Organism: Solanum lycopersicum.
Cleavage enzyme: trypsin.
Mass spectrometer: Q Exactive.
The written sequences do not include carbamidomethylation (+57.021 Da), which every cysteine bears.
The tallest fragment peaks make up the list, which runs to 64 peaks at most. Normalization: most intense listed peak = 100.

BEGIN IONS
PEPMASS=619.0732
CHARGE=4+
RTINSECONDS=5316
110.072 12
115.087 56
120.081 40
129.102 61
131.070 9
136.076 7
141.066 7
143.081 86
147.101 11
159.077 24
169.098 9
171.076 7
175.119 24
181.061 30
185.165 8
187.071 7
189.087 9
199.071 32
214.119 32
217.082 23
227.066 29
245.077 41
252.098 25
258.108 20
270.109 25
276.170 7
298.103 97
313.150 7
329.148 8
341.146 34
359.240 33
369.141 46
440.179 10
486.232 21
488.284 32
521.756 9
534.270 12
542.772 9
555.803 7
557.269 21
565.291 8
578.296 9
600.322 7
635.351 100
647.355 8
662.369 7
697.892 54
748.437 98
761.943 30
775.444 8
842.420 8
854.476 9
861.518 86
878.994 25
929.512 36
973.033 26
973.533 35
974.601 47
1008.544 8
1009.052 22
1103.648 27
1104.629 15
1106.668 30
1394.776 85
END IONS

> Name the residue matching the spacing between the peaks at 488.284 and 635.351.
The peaks are 147.067 apart, matching phenylalanine (F) with residue mass 147.068.

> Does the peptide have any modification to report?
No.

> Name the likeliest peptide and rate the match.
#1 EDAAAASTSFKPGHELLLFEALR | 99%

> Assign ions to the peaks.
110.072: immonium H, 115.087: internal AA-CO, 120.081: immonium F, 141.066: internal AS-H2O, 143.081: internal AA, 159.077: internal AS, 171.076: internal ST-H2O, 175.119: y1, 187.071: internal DA, 189.087: internal ST, 214.119: internal AAA, 217.082: a2, 227.066: b2-H2O, 245.077: b2, 258.108: internal DAA, 276.170: internal FK, 298.103: b3-H2O, 329.148: internal DAAA, 359.240: y3, 369.141: b4-H2O, 440.179: b5-H2O, 488.284: y4, 534.270: internal PGHEL, 635.351: y5, 647.355: internal PGHELL, 697.892: y12 2+, 748.437: y6, 761.943: y13 2+, 861.518: y7, 878.994: y15 2+, 929.512: y16 2+, 973.033: y17 2+, 973.533: y17 2+ iso1, 974.601: y8, 1008.544: y18 2+, 1103.648: y9, 1394.776: y12

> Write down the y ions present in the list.
y1, y3, y4, y5, y6, y7, y8, y9, y12, y13, y15, y16, y17 and y18.

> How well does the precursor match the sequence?
The calculated m/z comes out at 619.0735, for an error of -0.5 ppm.